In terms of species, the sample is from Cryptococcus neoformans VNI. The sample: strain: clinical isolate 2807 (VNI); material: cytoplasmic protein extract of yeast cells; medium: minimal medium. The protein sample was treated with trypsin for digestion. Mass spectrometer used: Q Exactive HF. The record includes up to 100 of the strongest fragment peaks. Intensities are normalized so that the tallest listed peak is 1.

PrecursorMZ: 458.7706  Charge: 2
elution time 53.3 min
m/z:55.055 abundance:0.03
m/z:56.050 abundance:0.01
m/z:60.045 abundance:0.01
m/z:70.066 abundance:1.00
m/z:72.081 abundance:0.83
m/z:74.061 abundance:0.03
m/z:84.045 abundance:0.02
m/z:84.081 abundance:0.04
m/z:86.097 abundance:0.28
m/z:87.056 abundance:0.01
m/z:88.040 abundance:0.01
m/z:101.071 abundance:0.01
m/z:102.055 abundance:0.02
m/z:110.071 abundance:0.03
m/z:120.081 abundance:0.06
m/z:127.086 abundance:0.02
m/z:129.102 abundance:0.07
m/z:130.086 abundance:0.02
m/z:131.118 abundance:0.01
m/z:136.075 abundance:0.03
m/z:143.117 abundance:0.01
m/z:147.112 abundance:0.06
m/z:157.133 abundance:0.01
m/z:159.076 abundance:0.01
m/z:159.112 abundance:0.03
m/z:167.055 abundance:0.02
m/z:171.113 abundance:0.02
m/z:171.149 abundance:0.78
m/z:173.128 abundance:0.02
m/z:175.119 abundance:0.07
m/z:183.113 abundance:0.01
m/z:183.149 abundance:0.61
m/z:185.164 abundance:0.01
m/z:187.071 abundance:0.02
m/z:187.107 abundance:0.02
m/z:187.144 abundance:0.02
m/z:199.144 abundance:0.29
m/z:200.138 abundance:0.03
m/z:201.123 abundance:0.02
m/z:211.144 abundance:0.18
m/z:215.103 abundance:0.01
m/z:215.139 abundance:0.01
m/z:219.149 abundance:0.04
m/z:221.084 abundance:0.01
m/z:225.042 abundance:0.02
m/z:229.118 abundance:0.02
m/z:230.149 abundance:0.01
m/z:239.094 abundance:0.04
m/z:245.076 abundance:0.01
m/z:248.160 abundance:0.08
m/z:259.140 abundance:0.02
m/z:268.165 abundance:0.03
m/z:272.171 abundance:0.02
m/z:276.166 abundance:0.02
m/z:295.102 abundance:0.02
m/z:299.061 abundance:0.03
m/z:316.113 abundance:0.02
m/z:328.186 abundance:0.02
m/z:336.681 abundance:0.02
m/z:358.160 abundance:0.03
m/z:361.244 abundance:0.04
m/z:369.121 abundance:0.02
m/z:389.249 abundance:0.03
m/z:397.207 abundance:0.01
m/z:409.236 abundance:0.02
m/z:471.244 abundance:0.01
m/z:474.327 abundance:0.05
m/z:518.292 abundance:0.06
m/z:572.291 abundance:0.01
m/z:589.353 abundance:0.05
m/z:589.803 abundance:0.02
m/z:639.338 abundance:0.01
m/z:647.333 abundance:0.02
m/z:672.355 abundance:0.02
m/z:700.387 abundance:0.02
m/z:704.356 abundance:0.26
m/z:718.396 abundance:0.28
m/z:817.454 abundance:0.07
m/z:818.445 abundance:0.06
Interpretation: VVEDILTK (confidence 0.99)
Formula: C41H73N9O14
Intensity explained: 50%
Protein: Uncharacterized protein (CNAG_04801, J9W087)
Observed mass: 915.527 Da
Order not shown by the fragments: none
Peak identities:
72.081,imm(V)
171.149,a2+
199.144,b2+
86.097,imm(L/I)
718.396,y6+
248.160,y2+
129.102,y1-H2O+
147.112,y1+
589.353,y5+
474.327,y4+
361.244,y3+
84.081,imm(K-NH3)
358.160,int. EDI
74.061,imm(T)
229.118,int. VE
187.144,int. LT-CO
201.123,int. VE-CO
700.387,y6-H2O+
130.086,y1-NH3+
409.236,y7++
84.045,imm(E-H2O)
102.055,imm(E)
328.186,b3+
215.139,int. LT
230.149,y2-H2O+
88.040,imm(D)
245.076,int. ED
471.244,int. EDIL